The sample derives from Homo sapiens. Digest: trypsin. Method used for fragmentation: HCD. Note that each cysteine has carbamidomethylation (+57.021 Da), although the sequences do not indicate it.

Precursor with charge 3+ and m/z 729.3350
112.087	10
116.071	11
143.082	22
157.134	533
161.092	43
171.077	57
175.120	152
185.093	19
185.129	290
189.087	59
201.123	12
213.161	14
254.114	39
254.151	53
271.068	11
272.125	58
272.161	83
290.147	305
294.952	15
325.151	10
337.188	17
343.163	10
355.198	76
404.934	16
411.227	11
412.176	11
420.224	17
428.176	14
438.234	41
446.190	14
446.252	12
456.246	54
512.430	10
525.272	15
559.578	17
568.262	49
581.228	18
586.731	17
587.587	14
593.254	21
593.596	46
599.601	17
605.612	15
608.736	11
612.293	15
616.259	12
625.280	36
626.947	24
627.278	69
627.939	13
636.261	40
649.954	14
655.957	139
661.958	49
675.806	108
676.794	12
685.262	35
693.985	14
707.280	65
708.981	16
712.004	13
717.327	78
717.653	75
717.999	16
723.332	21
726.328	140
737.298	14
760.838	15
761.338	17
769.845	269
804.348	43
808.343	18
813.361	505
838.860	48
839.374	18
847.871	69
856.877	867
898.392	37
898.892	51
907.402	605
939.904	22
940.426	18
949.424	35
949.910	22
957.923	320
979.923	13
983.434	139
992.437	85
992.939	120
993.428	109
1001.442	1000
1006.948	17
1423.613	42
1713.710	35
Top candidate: ALSTTSSSTTNGNRATGSSDDR, 99%
Modifications: none; Theoretical neutral mass: 2184.9843 Da; Error: -0.5 ppm; Share of listed intensity explained: 79%; Cleavages seen: 14 of 21
Fragment matches: 175.120 [y1] | 290.147 [y2] | 636.261 [y6] | 808.343 [y8] | 568.262 [y11++] | 625.280 [y12++] | 675.806 [y13++] | 726.328 [y14++] | 769.845 [y15++] | 813.361 [y16++] | 856.877 [y17++] | 907.402 [y18++] | 957.923 [y19++] | 1001.442 [y20++] | 185.129 [b2] | 272.161 [b3] | 717.327 [y14-H2O++] | 760.838 [y15-H2O++] | 761.338 [y15-NH3++] | 804.348 [y16-H2O++] | 847.871 [y17-H2O++] | 898.392 [y18-H2O++] | 898.892 [y18-NH3++] | 992.437 [y20-H2O++] | 254.151 [b3-H2O] | 355.198 [b4-H2O] | 456.246 [b5-H2O] | 940.426 [b20-NH3++] | 157.134 [a2] | 723.332 [prec-H2O+++] | 161.092 [internal-ST-CO] | 171.077 [internal-ST-H2O] | 189.087 [internal-ST] | 201.123 [internal-LS] | 112.087 [Imm-R-NH3] | 992.939 [y20-H2O++ M+1]